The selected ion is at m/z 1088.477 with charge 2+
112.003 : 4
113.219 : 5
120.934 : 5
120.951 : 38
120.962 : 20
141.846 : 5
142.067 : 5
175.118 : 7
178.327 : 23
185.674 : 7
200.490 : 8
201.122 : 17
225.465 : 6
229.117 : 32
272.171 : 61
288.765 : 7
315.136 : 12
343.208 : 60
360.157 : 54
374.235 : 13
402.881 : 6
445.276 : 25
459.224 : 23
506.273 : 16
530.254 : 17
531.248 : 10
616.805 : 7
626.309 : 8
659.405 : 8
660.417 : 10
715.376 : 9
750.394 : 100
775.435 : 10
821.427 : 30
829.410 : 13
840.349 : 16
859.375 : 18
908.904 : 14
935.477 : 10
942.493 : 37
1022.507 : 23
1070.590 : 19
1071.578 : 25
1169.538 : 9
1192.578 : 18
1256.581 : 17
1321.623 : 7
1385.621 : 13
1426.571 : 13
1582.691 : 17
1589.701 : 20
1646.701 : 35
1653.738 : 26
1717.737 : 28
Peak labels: y1 (175.118); a2 (201.122); b2 (229.117); y2 (272.171); y3 (343.208); b3 (360.157); b4 (459.224); y4 (506.273); b5 (530.254); y6 (750.394); y7 (821.427); y16²⁺ (859.375); y17²⁺ (908.904); y8 (935.477); y9 (1022.507); y10 (1169.538); y11-CH4SO (1192.578); y11 (1256.581); y12-CH4SO (1321.623); y12 (1385.621); b14 (1426.571); y15-CH4SO (1582.691); y14 (1589.701); y15 (1646.701); y16-CH4SO (1653.738); y16 (1717.737)
Proposed sequence: DLMVAGGM[Oxidation]ESM[Oxidation]SNAPFYAPR
Probability: 99%
Close rivals: -
PTMs: oxidation on M8 and oxidation on M11 | Molecular formula: C92H142N24O31S3 | Theoretical neutral mass: 2174.9435 Da | Matched intensity: 66% | Backbone bonds with an ion: 16 of 19 | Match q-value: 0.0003

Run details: The study covers Yarrowia lipolytica and Rhodotorula toruloides. Sample conditions: strain: IFO0880; material: cells; method: label-free data-dependent acquisition, Orbitrap Fusion Lumos. Protease for the digest: trypsin. Fragmentation by HCD.